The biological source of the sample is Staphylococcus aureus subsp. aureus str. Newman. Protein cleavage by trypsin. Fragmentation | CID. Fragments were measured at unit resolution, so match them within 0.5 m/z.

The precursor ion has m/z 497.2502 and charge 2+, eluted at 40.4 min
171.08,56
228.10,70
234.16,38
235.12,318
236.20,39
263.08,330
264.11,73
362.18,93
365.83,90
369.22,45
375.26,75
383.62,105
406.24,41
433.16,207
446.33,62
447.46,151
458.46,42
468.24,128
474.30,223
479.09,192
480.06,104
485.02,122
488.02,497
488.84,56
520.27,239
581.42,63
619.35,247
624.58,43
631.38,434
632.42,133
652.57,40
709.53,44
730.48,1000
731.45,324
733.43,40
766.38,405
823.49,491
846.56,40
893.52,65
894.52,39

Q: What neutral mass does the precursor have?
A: 992.486 Da [(m/z − 1.00728) × 2].

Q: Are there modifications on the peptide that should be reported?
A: Yes. To be listed: carbamidomethylation on C7.

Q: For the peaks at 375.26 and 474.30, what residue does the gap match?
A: Observed difference: 99.04. Matching residue: valine (V). Residue mass: 99.07.

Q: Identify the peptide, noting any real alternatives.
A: GAVFVNC(cam)AR
Conf.: confident

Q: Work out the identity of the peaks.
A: {"b4": 375.26, "y6^2": 383.62, "y3": 406.24, "y7^2": 433.16, "a5": 446.33, "b5": 474.30, "parent-H2O^2": 488.02, "y4": 520.27, "y5": 619.35, "y6": 766.38}